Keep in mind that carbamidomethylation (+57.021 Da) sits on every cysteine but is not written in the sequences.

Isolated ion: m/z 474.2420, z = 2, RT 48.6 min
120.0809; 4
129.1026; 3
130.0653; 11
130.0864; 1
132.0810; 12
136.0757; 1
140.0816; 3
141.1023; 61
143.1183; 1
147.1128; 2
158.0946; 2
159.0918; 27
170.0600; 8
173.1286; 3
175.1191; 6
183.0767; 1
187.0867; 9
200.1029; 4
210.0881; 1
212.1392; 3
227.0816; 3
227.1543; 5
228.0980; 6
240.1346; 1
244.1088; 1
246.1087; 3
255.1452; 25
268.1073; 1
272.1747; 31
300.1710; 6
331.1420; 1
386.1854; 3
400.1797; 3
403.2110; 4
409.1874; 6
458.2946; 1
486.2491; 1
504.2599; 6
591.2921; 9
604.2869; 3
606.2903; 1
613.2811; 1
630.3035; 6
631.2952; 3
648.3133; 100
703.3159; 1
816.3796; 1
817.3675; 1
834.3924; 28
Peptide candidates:
1) IWGSTMPR, probability 99%
Precursor error: -0.0 ppm; Cleavages seen: 7 of 7; Precursor neutral mass: 946.469 Da; Order not shown by the fragments: none
Assigned peaks: 648.3133: y6; 272.1747: y2; 834.3924: y7; 159.0918: W immonium; 255.1452: y2-NH3; 591.2921: y5; 175.1191: y1; 228.0980: int GST-H2O; 300.1710: b2; 409.1874: y7-NH3++; 630.3035: y6-H2O; 504.2599: y4; 403.2110: y3; 246.1087: int GST; 386.1854: y3-NH3; 158.0946: y1-NH3; 244.1088: int WG; 817.3675: y7-NH3; 816.3796: y7-H2O; 486.2491: y4-H2O; 331.1420: int WGS

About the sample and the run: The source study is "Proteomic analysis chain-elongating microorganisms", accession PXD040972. Cell pellets lysed by bead beating in TEAB/NaDOC/B-PER, TCA precipitation, reduction, alkylation, trypsin digestion, HLB SPE; nanoLC C18 (EASY-nLC 1200) with Q Exactive Plus Orbitrap, DDA top 10, label-free quantification. Enzyme: trypsin. Fragmentation used: HCD.